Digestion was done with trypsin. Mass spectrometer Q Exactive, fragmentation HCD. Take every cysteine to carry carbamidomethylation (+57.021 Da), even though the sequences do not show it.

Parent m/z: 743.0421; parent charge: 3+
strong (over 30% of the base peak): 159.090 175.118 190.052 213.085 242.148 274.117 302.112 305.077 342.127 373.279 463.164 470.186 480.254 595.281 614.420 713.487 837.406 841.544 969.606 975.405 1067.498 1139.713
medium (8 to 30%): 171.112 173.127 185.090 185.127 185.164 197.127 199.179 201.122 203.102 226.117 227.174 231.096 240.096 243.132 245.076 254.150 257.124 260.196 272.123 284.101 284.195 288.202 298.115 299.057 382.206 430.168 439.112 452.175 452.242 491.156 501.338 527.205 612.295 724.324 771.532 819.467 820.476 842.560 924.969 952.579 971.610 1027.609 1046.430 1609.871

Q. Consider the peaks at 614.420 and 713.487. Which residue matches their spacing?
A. The residue matching the gap of 99.067 is valine (V), residue mass 99.068.

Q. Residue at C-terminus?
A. K = lysine.

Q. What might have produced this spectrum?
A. (ac)-M(ox)DWQPDEQGLQQVLQLLK
Certainty: 0.99

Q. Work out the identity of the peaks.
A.
mz,ion
260.196,y2+
373.279,y3+
501.338,y4+
614.420,y5+
713.487,y6+
841.544,y7+
969.606,y8+
1139.713,y10+
190.052,b1+
305.077,b2+
491.156,b3+
952.579,y8-NH3+
463.164,a3+
342.127,internal PDE
430.168,internal DWQ
470.186,internal QPDE
527.205,internal PDEQG
159.090,imm(W)
Apparently also in the isolation window: SPAPSSDFADAITELEDAFSR (3+, m/z 742.68): y1+ 175.118, b2+ 185.090, y4+ 480.254, y5+ 595.281, y6+ 724.324, y7+ 837.406, b10+ 975.405, b11+ 1046.430, y9+ 1067.498